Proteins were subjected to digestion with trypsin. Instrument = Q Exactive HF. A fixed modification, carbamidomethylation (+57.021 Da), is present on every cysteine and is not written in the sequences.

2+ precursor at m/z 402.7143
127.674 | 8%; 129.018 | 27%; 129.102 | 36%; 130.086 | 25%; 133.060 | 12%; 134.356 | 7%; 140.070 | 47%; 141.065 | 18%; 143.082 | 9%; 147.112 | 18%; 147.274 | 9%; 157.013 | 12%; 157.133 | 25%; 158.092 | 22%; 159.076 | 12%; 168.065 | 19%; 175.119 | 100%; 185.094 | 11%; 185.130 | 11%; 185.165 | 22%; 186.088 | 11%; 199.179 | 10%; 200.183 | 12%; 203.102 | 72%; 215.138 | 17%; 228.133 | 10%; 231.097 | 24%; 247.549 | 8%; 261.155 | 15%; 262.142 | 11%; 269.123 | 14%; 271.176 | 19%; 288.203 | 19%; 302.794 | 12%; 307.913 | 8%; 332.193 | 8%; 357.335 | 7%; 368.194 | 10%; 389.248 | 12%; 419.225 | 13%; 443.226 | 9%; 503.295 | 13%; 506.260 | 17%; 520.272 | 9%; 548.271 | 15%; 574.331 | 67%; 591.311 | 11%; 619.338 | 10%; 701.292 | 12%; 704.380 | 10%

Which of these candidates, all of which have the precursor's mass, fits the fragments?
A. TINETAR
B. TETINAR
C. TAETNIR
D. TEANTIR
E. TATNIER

Candidate D. b and y ions that find a matching peak: 2 for A, 3 for B, 3 for C, 6 for D and 1 for E.

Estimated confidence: confident
Peak labels: y1+ +R = 175.119, y2+ +I = 288.203, y3+ +T = 389.248, y4+ +N = 503.295, y5+ +A = 574.331, b2+ +TE = 231.097, y1-NH3+ = 158.092, y2-NH3+ = 271.176, a2+ = 203.102